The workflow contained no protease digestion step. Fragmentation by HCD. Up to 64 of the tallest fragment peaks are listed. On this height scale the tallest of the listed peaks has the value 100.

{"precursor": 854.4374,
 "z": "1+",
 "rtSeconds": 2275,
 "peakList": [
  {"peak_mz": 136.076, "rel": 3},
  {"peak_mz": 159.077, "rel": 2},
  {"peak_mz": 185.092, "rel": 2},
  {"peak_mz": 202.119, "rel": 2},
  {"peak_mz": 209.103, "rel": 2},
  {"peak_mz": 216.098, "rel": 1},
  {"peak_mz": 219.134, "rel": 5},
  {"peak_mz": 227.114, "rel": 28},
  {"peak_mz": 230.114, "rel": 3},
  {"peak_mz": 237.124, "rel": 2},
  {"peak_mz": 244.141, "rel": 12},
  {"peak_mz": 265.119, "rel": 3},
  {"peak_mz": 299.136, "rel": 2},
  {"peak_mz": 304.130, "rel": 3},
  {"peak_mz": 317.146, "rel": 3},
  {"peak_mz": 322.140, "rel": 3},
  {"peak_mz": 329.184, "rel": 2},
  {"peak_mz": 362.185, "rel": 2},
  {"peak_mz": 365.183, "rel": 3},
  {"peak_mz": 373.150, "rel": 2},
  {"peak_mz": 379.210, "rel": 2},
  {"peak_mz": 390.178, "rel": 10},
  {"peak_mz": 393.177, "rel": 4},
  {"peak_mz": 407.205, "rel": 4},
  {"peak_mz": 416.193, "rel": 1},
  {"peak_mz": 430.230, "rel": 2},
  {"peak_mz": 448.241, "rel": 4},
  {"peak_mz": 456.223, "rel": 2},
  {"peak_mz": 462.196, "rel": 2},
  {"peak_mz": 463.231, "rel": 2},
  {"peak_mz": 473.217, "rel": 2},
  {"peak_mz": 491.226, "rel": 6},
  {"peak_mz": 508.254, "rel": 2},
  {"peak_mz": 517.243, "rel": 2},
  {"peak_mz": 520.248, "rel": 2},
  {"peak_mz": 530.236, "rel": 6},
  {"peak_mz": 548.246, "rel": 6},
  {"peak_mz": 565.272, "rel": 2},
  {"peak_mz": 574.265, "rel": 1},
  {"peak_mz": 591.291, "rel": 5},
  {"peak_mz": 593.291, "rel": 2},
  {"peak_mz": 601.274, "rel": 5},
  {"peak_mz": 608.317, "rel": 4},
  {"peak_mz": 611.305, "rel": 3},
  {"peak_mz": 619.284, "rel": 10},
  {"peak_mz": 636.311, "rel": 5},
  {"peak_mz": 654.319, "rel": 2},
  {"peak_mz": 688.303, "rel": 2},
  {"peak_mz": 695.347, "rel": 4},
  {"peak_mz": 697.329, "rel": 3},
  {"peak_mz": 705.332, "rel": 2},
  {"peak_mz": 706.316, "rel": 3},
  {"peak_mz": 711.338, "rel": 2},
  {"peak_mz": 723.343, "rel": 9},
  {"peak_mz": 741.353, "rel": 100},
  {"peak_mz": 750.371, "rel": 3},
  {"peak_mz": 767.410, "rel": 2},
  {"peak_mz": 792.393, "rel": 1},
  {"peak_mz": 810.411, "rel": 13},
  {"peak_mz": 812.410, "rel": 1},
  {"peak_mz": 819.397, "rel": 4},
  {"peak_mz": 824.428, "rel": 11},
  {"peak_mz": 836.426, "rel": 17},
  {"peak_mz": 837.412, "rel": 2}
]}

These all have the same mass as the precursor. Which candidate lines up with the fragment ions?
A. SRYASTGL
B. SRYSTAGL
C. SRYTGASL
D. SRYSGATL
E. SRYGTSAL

C
Ion types: b and y; matched: 7 for A, 6 for B, 10 for C, 6 for D and 7 for E.

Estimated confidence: 0.99
Peak labels: 219.134 is y2 +SL | 448.241 is y5 +TGA | 611.305 is y6 +Y | 767.410 is y7 +R | 244.141 is b2 +SR | 407.205 is b3 +Y | 508.254 is b4 +T | 565.272 is b5 +G | 636.311 is b6 +A | 723.343 is b7 +S | 329.184 is y4-H2O | 430.230 is y5-H2O | 593.291 is y6-H2O | 491.226 is b4-NH3 | 548.246 is b5-NH3 | 619.284 is b6-NH3 | 705.332 is b7-H2O | 706.316 is b7-NH3 | 379.210 is a3 | 608.317 is a6 | 695.347 is a7 | 836.426 is precursor-H2O | 837.412 is precursor-NH3 | 216.098 is int. GAS | 230.114 is int. TGA | 304.130 is int. YTG-H2O | 317.146 is int. TGAS | 322.140 is int. YTG | 393.177 is int. YTGA | 136.076 is imm. Y